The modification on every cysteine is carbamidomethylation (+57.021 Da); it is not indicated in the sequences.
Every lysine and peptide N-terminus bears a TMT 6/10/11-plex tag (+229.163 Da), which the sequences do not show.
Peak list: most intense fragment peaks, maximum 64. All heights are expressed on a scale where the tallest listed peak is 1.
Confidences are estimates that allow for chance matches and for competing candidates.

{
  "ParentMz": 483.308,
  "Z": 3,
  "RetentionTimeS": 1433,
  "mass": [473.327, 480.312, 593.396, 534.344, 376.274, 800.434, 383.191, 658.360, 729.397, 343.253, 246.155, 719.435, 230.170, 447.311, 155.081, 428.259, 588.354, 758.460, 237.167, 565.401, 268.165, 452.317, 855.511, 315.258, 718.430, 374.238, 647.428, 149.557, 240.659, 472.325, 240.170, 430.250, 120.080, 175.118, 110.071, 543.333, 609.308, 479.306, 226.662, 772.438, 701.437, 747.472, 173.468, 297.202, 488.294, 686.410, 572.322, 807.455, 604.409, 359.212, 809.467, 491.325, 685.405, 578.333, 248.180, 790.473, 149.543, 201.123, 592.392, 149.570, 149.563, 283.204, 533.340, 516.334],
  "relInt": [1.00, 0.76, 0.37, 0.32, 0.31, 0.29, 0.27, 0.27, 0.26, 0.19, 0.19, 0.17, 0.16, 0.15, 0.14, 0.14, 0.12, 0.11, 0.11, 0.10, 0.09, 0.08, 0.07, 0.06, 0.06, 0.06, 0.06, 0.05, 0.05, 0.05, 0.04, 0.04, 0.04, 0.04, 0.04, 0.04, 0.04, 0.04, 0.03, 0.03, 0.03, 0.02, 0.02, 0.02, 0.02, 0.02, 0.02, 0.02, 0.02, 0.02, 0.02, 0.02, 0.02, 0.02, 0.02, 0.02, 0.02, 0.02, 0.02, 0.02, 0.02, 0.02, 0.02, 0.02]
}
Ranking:
#1 IHIPGLDPK: 0.90
PTMs: only the fixed ones | Intensity explained: 63% | Cleavages seen: 8 of 8 | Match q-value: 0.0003 | Measured neutral mass: 1446.902 Da | Order not fixed by the main ion series: none
Fragment ions: y1+ +K (376.274); y2+ +P (473.327); y2++ (237.167); y3+ +D (588.354); y4+ +L (701.437); y5+ +G (758.460); y6+ +P (855.511); y6++ (428.259); b1+ +I (343.253); b2+ +H (480.312); b2++ (240.659); b3+ +I (593.396); b3++ (297.202); b5+ +PG (747.472); b5++ (374.238); b7++ +LD (488.294); a1+ (315.258); a2+ (452.317); a3+ (565.401); internal-PG (155.081); internal-IPG (268.165); internal-PGLD (383.191); immonium H (110.071); whole tag (230.170)
Probable second peptide in the scan: EAIDAALSAK/3 at m/z 482.96, with b2+ (430.250); y2+ (447.311); y3+ (534.344); b3+ (543.333); y4+ (647.428); b4+ (658.360); b5+ (729.397); b6+ (800.434)

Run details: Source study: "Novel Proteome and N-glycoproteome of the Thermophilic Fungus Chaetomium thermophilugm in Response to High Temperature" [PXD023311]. The biological source of the sample is Thermochaetoides thermophila. Recorded for this sample: strain: CGMCC 3.17990; material: mycelium; medium: CCM medium; time: 3 days growth; temperature: 30, 50 and 55 °C mixed in one TMT set; fraction: 17. Peptides were generated by digestion with trypsin. Fragmentation: HCD; instrument: Q Exactive Plus.